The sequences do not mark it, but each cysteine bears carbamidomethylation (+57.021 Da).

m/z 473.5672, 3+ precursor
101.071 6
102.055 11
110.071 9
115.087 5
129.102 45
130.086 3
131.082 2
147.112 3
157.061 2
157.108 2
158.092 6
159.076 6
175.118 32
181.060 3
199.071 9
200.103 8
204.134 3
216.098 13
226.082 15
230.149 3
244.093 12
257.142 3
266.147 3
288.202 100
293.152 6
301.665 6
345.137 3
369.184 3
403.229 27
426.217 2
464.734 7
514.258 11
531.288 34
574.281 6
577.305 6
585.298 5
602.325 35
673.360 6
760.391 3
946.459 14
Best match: NETKGESAAQDIR
Match confidence: 0.99
Elemental formula: C56H95N19O24
Mass error: +0.0 ppm
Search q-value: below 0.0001
Source protein: Retinol dehydrogenase 14 (TRIADDRAFT_28989, B3S538)
Residues: 57-69
Residues the ladder does not order: N1-E2, G5-E6
Fragment matches: imm. Q at 101.071 | imm. E at 102.055 | int. SA-CO at 131.082 | y1-H2O+ at 157.108 | y1-NH3+ at 158.092 | int. SA at 159.076 | y1+ at 175.118 | int. AQ at 200.103 | a2+ at 216.098 | b2-H2O+ at 226.082 | int. TK at 230.149 | b2+ at 244.093 | y4-H2O++ at 257.142 | y4++ at 266.147 | y2+ at 288.202 | y5-NH3++ at 293.152 | y5++ at 301.665 | b3+ at 345.137 | y3+ at 403.229 | y4-NH3+ at 514.258 | y4+ at 531.288 | y5-NH3+ at 585.298 | y5+ at 602.325 | y6+ at 673.360 | y7+ at 760.391 | y9+ at 946.459

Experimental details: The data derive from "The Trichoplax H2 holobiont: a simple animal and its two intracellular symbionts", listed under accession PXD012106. The specimen is from Trichoplax sp. H2. Sample details: material: whole animals. enzyme=trypsin. Fragmentation: HCD; instrument: Q Exactive.